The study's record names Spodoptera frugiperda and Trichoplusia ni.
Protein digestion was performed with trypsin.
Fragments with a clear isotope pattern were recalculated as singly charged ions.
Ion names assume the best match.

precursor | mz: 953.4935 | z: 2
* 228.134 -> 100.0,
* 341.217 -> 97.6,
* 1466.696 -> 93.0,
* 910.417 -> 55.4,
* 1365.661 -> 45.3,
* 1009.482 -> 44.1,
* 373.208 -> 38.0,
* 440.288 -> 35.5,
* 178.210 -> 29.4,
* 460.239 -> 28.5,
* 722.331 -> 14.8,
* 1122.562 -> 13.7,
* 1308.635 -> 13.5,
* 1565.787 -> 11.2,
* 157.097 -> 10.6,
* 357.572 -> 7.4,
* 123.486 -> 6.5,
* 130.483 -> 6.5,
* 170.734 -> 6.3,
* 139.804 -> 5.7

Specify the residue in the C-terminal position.
Lysine, i.e. K.

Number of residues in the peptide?
Residue count: 18.

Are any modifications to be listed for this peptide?
Yes. On the peptide: carbamylation on the N-terminus.

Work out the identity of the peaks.
373.208: y3; 460.239: y4; 722.331: y6; 910.417: y8; 1009.482: y9; 1122.562: y10; 1308.635: y12; 1365.661: y13; 1466.696: y14; 1565.787: y15; 157.097: b1; 228.134: b2; 341.217: b3; 440.288: b4

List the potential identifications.
[Carbamyl]-LALVTGGEIVSTFDSPEK
P(correct): 85%

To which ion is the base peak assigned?
m/z 228.134 corresponds to b2, i.e. the first 2 residues (LA), charge 1+.

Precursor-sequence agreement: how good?
m/z (calc) = 953.4938; error = -0.4 ppm.